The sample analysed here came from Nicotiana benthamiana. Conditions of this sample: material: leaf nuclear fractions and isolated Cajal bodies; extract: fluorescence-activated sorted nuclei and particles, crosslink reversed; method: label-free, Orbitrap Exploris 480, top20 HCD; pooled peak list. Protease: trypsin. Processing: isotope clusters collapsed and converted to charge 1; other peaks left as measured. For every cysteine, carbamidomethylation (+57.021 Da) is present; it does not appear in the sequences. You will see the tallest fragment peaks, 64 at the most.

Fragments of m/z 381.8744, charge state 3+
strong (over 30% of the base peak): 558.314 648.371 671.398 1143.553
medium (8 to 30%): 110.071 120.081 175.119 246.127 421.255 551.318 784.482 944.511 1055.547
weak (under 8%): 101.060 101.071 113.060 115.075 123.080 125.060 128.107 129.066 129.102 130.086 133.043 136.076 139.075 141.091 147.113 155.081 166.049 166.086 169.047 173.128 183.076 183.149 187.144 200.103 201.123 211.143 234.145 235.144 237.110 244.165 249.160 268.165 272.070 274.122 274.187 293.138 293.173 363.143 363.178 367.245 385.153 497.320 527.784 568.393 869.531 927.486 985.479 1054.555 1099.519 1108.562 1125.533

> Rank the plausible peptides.
1. AQCILHFVR (confidence 0.99)

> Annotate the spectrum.
175.119 y1; 274.187 y2; 421.255 y3; 558.314 y4; 671.398 y5; 784.482 y6; 944.511 y7; 200.103 b2; 927.486 y7-NH3; 1055.547 y8-NH3; 183.076 b2-NH3; 101.071 Q immonium; 110.071 H immonium; 120.081 F immonium; 133.043 C(cam) immonium

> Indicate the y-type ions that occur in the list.
y1, y2, y3, y4, y5, y6 and y7.